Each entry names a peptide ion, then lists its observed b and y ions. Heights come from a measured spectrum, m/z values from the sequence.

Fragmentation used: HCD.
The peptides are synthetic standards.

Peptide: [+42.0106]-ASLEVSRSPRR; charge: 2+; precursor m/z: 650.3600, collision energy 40
175.12 (1.000)[y1] 201.09 (0.210)[b2] 314.17 (0.270)[b3] 428.27 (0.020)[y3]
429.26 (0.040)[y7²⁺] 443.21 (0.250)[b4] 515.30 (0.030)[y4] 563.30 (0.130)[b10²⁺]
758.44 (0.010)[y6] 785.42 (0.110)[b7] 872.45 (0.040)[b8] 969.50 (0.030)[b9]
1125.60 (0.060)[b10]

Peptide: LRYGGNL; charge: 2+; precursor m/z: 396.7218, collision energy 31
132.10 (0.338)[y1] 246.14 (0.028)[y2] 270.19 (0.211)[b2] 331.17 (0.028)[b6²⁺]
433.26 (0.028)[b3] 490.28 (0.127)[b4] 547.30 (0.479)[b5] 661.34 (1.000)[b6]
679.35 (0.056)[y6]

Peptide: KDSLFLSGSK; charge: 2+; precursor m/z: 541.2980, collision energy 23
147.11 (0.080)[y1] 234.14 (0.040)[y2] 244.13 (0.120)[b2] 291.17 (0.070)[y3]
331.16 (0.020)[b3] 378.20 (0.120)[y4] 444.25 (0.050)[b4] 491.28 (0.110)[y5]
591.31 (0.040)[b5] 638.35 (0.240)[y6] 704.40 (0.050)[b6] 751.43 (0.070)[y7]
791.43 (0.030)[b7] 838.47 (0.430)[y8] 848.45 (0.030)[b8] 935.48 (0.100)[b9]
953.49 (1.000)[y9]